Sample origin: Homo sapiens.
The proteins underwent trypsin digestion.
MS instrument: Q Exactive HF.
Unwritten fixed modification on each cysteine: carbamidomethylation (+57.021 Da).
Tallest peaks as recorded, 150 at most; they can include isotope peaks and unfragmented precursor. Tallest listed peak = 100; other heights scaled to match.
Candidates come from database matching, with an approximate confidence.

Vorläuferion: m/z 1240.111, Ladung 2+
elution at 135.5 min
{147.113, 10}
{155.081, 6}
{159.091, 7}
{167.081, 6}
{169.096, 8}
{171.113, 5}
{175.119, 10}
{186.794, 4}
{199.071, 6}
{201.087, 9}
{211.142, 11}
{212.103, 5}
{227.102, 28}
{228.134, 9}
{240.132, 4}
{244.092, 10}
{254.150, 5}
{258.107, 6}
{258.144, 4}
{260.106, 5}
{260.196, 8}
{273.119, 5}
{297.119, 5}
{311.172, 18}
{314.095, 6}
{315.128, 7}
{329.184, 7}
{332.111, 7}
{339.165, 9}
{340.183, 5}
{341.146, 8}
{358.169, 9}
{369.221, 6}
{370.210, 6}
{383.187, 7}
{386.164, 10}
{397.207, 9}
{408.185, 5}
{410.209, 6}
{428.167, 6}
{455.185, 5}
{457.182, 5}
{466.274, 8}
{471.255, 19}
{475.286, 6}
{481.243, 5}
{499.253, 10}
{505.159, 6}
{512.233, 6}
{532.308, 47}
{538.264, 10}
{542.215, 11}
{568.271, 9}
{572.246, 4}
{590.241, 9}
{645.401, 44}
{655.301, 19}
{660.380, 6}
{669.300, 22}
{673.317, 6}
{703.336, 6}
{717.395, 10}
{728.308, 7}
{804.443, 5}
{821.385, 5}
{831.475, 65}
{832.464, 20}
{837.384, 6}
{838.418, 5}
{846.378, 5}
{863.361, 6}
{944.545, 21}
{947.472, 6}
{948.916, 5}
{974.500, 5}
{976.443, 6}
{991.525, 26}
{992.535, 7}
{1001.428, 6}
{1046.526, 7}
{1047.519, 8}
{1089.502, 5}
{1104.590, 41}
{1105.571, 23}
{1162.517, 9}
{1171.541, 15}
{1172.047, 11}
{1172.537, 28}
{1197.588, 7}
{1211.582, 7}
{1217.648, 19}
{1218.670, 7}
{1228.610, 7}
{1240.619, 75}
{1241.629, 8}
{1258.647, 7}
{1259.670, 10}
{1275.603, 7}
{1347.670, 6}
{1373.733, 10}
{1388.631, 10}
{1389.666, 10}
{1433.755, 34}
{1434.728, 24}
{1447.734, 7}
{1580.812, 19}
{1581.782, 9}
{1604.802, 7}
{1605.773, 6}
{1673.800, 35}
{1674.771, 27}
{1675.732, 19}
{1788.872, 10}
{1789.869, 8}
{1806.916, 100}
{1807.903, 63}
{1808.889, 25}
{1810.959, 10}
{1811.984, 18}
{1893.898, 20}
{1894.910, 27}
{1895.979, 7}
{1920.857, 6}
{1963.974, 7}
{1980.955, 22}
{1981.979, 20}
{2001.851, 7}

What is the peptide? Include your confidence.
AAEGGLSSPEFSELCIWLGSQIK
Probability correct: 99%

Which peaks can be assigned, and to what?
1806.916 = y15, 831.475 = y7, 532.308 = y5, 645.401 = y6, 1104.590 = y9, 1433.755 = y12, 1980.955 = y17, 944.545 = y8, 1217.648 = y10, 1580.812 = y13, 655.301 = b8-H2O, 471.255 = a6, 311.172 = int. SQI-H2O, 1788.872 = y15-H2O, 147.113 = y1, 499.253 = b6, 244.092 = int. EGG, 386.164 = b5, 590.241 = int. PEFSE, 228.134 = int. GGL, 358.169 = a5, 568.271 = b7-H2O, 260.196 = y2, 1789.869 = y15-H2O 13C, 1047.519 = y18(2+), 159.091 = immonium W, 315.128 = int. AEGG, 1963.974 = y17-NH3, 329.184 = int. SQI, 673.317 = b8, 947.472 = y16(2+), 258.107 = int. AEG, 475.286 = y4, 273.119 = int. GSQ, 481.243 = b6-H2O, 240.132 = int. GLS-H2O, 258.144 = int. GLS

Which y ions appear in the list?
y1, y2, y4, y5, y6, y7, y8, y9, y10, y12, y13, y15, y16, y17 and y18.

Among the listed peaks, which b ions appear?
b5, b6 and b8.

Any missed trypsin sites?
No, none.

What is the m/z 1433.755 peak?
That's y12 at m/z 1433.755, in other words the last 12 residues (SELCIWLGSQIK), charge 1+.